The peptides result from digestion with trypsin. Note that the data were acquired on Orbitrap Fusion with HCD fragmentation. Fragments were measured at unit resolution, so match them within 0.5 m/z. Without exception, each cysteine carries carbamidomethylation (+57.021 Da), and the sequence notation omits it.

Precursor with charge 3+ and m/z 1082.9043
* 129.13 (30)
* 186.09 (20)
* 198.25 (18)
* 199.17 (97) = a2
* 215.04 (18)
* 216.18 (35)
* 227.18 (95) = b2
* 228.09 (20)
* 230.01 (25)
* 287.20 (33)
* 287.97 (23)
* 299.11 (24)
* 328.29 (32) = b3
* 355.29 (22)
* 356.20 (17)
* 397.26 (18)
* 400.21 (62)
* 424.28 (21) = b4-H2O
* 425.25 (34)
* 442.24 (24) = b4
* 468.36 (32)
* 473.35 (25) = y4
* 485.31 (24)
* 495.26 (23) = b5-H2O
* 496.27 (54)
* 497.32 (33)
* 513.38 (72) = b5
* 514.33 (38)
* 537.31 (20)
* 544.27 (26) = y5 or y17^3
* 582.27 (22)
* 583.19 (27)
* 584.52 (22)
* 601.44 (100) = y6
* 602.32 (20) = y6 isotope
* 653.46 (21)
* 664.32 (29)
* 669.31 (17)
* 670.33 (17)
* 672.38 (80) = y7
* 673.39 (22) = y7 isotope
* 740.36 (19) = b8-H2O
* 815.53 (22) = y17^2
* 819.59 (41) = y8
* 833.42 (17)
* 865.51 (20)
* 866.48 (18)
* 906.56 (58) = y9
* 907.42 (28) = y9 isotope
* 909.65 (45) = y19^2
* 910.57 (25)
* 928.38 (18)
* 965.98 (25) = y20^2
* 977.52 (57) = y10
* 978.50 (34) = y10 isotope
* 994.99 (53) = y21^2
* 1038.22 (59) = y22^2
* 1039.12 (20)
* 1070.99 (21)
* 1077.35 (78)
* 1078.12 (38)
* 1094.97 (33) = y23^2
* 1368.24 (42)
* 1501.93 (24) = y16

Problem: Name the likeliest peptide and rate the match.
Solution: LLTNASSASVDLSGLSTKPAADAVASFAGAAVQR (prob. 0.99)

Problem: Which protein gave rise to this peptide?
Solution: Probable cytosol aminopeptidase (pepA, A0ABU5LL30, Sphingomonas sanguinis), residues 92 to 125.